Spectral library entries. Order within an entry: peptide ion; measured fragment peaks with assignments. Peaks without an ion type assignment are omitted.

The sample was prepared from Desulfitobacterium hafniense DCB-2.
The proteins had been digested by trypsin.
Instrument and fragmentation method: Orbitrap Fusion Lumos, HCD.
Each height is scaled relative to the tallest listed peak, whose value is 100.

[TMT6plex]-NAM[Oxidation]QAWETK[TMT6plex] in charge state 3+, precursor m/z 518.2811
101.072 8 imm Q
159.093 44 imm W
230.172 100 whole tag
344.216 8 b1
376.278 81 y1
415.253 41 b2
432.248 11 y5^2
477.327 34 y2
498.291 10 b3-CH4SO
562.289 29 b3
588.359 12 y3-H2O
606.370 26 y3
626.350 11 b4-CH4SO
690.350 22 b4
697.383 9 b5-CH4SO
761.388 13 b5
792.450 21 y4
Match probability: 99%

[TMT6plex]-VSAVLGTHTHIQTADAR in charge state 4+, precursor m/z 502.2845
110.072 26 imm H
158.094 6 y1-NH3
175.120 12 y1
211.120 5 internal TH-CO
221.105 5 internal TH-H2O
223.157 4 internal HI-CO
229.131 6 y2-NH3
230.172 8 whole tag
239.116 18 internal TH
246.158 90 y2
251.152 3 internal HI
278.127 3 internal GTH-H2O
296.138 6 internal GTH
301.246 5 a1
329.241 13 b1
344.159 3 y3-NH3
352.201 3 internal THI
361.186 6 y3
388.279 3 a2
397.186 6 internal GTHT
398.263 7 b2-H2O
416.274 40 b2
432.223 6 y4
456.241 3 y8^2
459.317 24 a3
469.301 9 b3-H2O
487.312 100 b3
497.802 3 b8^2
533.272 18 y5
539.320 6 b9-H2O^2
548.326 5 b9^2
558.386 11 a4
566.290 4 y10-H2O^2
575.296 3 y10^2
586.381 57 b4
616.856 3 b10^2
643.320 5 y6-H2O
644.305 7 y6-NH3
645.323 3 y12-H2O^2
654.331 4 y12^2
661.331 21 y6
699.465 5 b5
756.487 6 b6
774.415 21 y7
857.536 5 b7
894.450 3 y8-NH3
911.475 26 y8
1012.523 18 y9
Match probability: 99%

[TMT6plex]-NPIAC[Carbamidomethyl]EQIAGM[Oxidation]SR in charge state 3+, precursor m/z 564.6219
101.071 6 imm Q
102.055 12 imm E
133.044 29 imm C(cam)
158.093 6 y1-NH3
175.120 11 y1
230.171 23 whole tag
232.076 9 internal AC[Carbamidomethyl]
240.099 12 internal EQ-H2O
245.125 10 y2-NH3
258.110 6 internal EQ
262.087 8 internal C[Carbamidomethyl]E-CO
262.152 8 y2
290.082 20 internal C[Carbamidomethyl]E
316.220 8 a1
344.215 100 b1
361.119 8 internal AC[Carbamidomethyl]E
402.211 32 y4-CH4SO
418.141 7 internal C[Carbamidomethyl]EQ
441.268 25 b2
466.210 30 y4
473.249 86 y5-CH4SO
526.358 19 a3
537.247 71 y5
554.353 68 b3
586.333 47 y6-CH4SO
597.395 8 a4
625.390 83 b4
650.332 23 y6
714.392 23 y7-CH4SO
757.425 13 a5
761.363 5 y7-NH3
778.391 7 y7
785.421 29 b5
843.435 11 y8-CH4SO
886.469 7 a6
914.464 25 b6
1003.461 4 y9-CH4SO
1014.526 7 a7
1042.523 17 b7
1074.502 5 y10-CH4SO
1075.505 5 y10-CH4SO isotope
Match probability: 99%

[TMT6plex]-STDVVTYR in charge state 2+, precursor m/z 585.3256
136.076 22 imm Y
158.093 11 y1-NH3
175.120 32 y1
230.171 100 whole tag
289.208 4 a1
317.204 7 b1
321.157 11 y2-NH3
338.184 7 y2
422.206 5 y3-NH3
439.232 4 y3
533.280 58 b3
538.299 3 y4
604.353 4 a4
632.349 33 b4
637.370 35 y5
703.421 4 a5
731.417 19 b5
814.455 12 b6-H2O
832.467 8 b6
853.446 5 y7
Match probability: 99%